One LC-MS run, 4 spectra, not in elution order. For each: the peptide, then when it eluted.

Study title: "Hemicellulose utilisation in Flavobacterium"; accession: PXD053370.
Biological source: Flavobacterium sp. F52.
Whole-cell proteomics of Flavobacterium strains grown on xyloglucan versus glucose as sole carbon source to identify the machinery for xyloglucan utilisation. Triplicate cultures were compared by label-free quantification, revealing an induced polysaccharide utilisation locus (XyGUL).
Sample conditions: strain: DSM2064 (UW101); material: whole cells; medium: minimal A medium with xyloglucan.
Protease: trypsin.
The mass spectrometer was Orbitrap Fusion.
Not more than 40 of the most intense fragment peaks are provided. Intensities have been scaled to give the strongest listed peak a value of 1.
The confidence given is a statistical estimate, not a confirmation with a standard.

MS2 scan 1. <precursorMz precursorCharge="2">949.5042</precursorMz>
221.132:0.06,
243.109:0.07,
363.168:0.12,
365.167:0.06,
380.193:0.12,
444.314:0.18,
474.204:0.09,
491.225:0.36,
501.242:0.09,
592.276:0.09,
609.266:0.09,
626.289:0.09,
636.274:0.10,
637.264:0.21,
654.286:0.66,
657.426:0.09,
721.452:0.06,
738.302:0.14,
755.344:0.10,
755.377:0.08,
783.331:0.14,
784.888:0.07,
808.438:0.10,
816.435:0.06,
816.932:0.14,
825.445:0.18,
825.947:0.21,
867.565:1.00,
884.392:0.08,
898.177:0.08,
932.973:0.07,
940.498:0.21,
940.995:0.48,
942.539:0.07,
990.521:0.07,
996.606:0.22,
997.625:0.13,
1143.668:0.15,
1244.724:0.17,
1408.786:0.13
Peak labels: 243.11 [internal-NQ] | 363.17 [b3] | 444.31 [y4] | 474.20 [b4-NH3] | 491.23 [b4] | 626.29 [a5] | 636.27 [b5-H2O] | 637.26 [b5-NH3] | 654.29 [b5] | 657.43 [y6] | 738.30 [b6-NH3] | 755.34 [b6] | 816.44 [y14-H2O^2+] | 816.93 [y14-NH3^2+] | 825.45 [y14^2+] | 825.95 [y14^2+ 13C] | 867.57 [y8] | 884.39 [b7-H2O] | 940.50 [p-H2O^2+] | 941.00 [p-NH3^2+] | 996.61 [y9] | 1143.67 [y10] | 1244.72 [y11]
Candidate peptides:
* TFNQYTFEPINVILAK, very strong
Recorded at 43.3 min

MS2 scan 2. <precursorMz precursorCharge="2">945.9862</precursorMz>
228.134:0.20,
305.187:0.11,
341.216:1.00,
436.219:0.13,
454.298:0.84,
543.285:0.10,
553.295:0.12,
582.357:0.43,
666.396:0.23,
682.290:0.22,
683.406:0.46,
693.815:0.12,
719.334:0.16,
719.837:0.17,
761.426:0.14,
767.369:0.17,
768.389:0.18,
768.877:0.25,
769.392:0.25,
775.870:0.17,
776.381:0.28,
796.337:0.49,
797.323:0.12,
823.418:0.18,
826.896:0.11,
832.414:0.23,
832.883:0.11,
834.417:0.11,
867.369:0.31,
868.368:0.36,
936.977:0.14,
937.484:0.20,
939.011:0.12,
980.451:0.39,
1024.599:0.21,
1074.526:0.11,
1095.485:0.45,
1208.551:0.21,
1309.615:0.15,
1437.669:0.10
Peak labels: 228.13 [b2] | 305.19 [y3] | 341.22 [b3] | 436.22 [y4] | 454.30 [b4] | 582.36 [b5] | 682.29 [y6] | 683.41 [b6] | 719.33 [y13^2+] | 719.84 [y13^2+ 13C] | 767.37 [y14-NH3^2+] | 775.87 [y14^2+] | 796.34 [y7] | 823.42 [y15-H2O^2+] | 832.41 [y15^2+] | 867.37 [y8] | 936.98 [p-H2O^2+] | 937.48 [p-NH3^2+] | 980.45 [y9] | 1024.60 [b9] | 1095.49 [y10] | 1208.55 [y11] | 1309.62 [y12] | 1437.67 [y13]
Candidate peptides:
* NIILQTLDLANDMMASK, very strong
Recorded at 46.0 min

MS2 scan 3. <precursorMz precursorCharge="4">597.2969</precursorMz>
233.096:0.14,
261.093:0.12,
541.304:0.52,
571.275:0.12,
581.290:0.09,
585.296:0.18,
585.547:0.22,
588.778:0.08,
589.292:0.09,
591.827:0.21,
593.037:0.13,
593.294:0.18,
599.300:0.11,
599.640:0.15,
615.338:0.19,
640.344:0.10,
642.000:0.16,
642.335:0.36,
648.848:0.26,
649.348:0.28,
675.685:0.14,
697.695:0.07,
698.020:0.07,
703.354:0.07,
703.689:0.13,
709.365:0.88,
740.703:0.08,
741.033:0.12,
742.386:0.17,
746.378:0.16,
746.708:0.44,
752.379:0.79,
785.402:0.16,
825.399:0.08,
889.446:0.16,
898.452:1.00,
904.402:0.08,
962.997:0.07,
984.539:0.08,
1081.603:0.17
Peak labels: 233.10 [a2] | 261.09 [b2] | 541.30 [y10^2+] | 591.83 [y11^2+] | 593.04 [p-NH3^4+] | 599.30 [y16^3+] | 599.64 [y16^3+ 13C] | 615.34 [y5] | 640.34 [y12-NH3^2+] | 642.00 [y17^3+] | 642.34 [y17^3+ 13C] | 648.85 [y12^2+] | 649.35 [y12^2+ 13C] | 675.69 [y18^3+] | 709.37 [y19^3+] | 752.38 [y20^3+] | 785.40 [y14^2+] | 889.45 [y16-H2O^2+] | 898.45 [y16^2+] | 904.40 [b8] | 984.54 [y9] | 1081.60 [y10]
Candidate peptides:
* METTKPESWNTPSGPKPENKK, very strong
Recorded at 15.1 min

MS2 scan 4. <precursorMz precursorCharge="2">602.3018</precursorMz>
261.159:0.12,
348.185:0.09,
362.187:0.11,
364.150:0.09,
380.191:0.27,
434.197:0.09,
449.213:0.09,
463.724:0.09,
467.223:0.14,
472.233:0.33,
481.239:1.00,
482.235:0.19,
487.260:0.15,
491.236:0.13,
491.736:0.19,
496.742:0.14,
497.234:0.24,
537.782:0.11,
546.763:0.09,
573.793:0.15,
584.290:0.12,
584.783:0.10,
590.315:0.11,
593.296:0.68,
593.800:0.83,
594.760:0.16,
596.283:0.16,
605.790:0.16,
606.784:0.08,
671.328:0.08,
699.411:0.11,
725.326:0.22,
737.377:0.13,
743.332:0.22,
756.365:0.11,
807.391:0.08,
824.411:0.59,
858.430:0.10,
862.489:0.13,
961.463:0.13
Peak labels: 261.16 [y2] | 348.19 [y3] | 362.19 [b3-H2O] | 364.15 [internal-SFE] | 380.19 [b3] | 449.21 [b4-H2O] | 467.22 [b4] | 472.23 [b8^2+] | 481.24 [y8^2+] | 537.78 [y9^2+] | 590.32 [y5] | 593.30 [p-H2O^2+] | 593.80 [p-NH3^2+] | 596.28 [b5-H2O] | 725.33 [b6-H2O] | 737.38 [y6] | 743.33 [b6] | 807.39 [y7-NH3] | 824.41 [y7] | 961.46 [y8]
Candidate peptides:
* EIHSFELSNK, very strong
Recorded at 20.2 min